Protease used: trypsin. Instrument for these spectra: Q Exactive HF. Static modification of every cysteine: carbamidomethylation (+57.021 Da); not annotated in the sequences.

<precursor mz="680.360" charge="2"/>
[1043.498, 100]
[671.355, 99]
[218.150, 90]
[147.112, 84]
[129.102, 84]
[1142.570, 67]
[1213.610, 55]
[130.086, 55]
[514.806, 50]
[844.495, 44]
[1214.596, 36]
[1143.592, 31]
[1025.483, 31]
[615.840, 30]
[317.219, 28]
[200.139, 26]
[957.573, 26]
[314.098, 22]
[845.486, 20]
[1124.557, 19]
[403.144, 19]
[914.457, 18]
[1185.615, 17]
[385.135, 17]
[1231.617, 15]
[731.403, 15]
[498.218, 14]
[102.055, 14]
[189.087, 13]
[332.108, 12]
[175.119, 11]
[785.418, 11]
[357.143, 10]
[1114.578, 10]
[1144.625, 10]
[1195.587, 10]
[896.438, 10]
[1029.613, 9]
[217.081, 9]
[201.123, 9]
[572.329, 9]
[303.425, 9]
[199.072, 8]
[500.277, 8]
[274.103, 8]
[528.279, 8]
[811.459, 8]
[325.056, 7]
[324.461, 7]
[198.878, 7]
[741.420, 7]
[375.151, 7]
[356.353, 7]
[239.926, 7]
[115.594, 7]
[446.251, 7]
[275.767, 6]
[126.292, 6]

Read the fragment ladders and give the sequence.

At charge 2+, a precursor m/z of 680.360 gives a neutral mass of 1358.705 Da.

The y series is read from the C-terminus and starts from water plus a proton (19.018):
y1 147.112: +128.094 = K
y2 218.150: +71.038 = A
y3 317.219: +99.069 = V
y 731.403: +414.184 = a gap that this step does not resolve
y 844.495: +113.092 = L/I
y 957.573: +113.078 = L/I
Subtracting the last y ion from MH+: 402.14 = a gap that this step does not resolve

The b series goes from the N-terminus, and its starting value is a proton (1.007):
b2 217.081: +216.074 = tentatively D + T, or E + S, order unknown
b3 332.108: +115.027 = D
b4 403.144: +71.036 = A
b 785.418: +382.274 = a gap that this step does not resolve
b 914.457: +129.039 = E
b 1043.498: +129.041 = E
b 1142.570: +99.072 = V
b 1213.610: +71.040 = A
MH+ - H2O - last b ion: 128.09 = K

From b 785.418, y 731.403 and the neutral mass: 156.10 = R

Combined: [216.074]DALLREEVAK. These steps give only the mass of each gap. Read L as L or I.

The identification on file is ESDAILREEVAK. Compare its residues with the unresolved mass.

ES accounts for the 216.074 gap (calc. 216.075).
The whole peptide comes to 1358.704 Da, against 1358.705 measured.

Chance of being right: 99%
Labelled peaks: a1 at 102.055; y1-H2O at 129.102; y1-NH3 at 130.086; y1 at 147.112; a2 at 189.087; b2-H2O at 199.072; y2-H2O at 200.139; y2-NH3 at 201.123; b2 at 217.081; y2 at 218.150; internal-SDA at 274.103; b3-H2O at 314.098; y3 at 317.219; b3 at 332.108; a4 at 375.151; b4-H2O at 385.135; b4 at 403.144; b5-H2O at 498.218; y9++ at 514.806; internal-LREE at 528.279; y10++ at 572.329; y11++ at 615.840; precursor-H2O++ at 671.355; y6 at 731.403; b7 at 785.418; y7 at 844.495; b8-H2O at 896.438; b8 at 914.457; y8 at 957.573; b9-H2O at 1025.483; b9 at 1043.498; a10 at 1114.578; b10-H2O at 1124.557; b10 at 1142.570; a11 at 1185.615; b11-H2O at 1195.587; b11 at 1213.610